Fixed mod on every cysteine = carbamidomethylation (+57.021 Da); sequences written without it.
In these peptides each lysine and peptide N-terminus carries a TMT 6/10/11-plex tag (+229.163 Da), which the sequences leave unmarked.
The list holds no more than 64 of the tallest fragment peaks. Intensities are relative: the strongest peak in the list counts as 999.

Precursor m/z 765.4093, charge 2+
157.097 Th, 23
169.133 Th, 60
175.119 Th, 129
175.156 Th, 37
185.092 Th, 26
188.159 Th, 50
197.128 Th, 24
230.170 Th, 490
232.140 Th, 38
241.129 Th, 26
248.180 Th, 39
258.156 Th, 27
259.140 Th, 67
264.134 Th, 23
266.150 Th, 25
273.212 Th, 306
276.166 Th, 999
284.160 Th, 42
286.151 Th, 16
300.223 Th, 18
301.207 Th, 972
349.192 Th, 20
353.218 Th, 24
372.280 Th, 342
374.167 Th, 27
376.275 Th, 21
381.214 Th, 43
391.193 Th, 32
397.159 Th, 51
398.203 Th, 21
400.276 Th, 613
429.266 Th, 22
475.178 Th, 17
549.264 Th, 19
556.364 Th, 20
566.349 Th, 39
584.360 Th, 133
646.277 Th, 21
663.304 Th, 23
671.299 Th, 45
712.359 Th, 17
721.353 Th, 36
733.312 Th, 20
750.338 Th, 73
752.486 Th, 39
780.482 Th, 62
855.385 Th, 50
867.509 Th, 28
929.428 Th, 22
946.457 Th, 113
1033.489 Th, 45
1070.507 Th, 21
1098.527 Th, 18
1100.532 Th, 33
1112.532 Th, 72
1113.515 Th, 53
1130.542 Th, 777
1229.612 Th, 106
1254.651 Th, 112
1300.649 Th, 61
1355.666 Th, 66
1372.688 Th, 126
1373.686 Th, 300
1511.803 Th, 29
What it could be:
1. AVPSPVSNSADTR, probability 99%
Formula: C61[13C]4H109N18[15N]O23 | Calculated monoisotopic mass: 1528.8048 Da | Cleavages seen: 10 of 12 | Source protein: Laminin subunit beta-2 (Lamb2, Q61292) | Protein positions: 1354-1366 | Taxon: Mus musculus | Order taken from the database: P5-V6, S9-A10
Fragment ions: 157.097: internal PS-CO, 169.133: internal VP-CO, 175.119: y1, 185.092: internal PS, 197.128: internal VP, 230.170: whole tag, 258.156: y2-H2O, 259.140: y2-NH3, 266.150: internal VPS-H2O, 273.212: a1, 276.166: y2, 284.160: internal VPS, 301.207: b1, 372.280: a2, 374.167: y3-NH3, 381.214: internal VPSP, 391.193: y3, 398.203: internal PVSN, 400.276: b2, 549.264: y5, 556.364: a4, 566.349: b4-H2O, 584.360: b4, 646.277: y6-NH3, 663.304: y6, 733.312: y7-NH3, 750.338: y7, 752.486: a6, 780.482: b6, 867.509: b7, 929.428: y9-NH3, 946.457: y9, 1033.489: y10, 1112.532: y11-H2O, 1113.515: y11-NH3, 1130.542: y11, 1229.612: y12, 1254.651: b11

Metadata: Sample: Mus musculus. Enzyme used for proteolysis: trypsin. These spectra were measured on Orbitrap Fusion Lumos.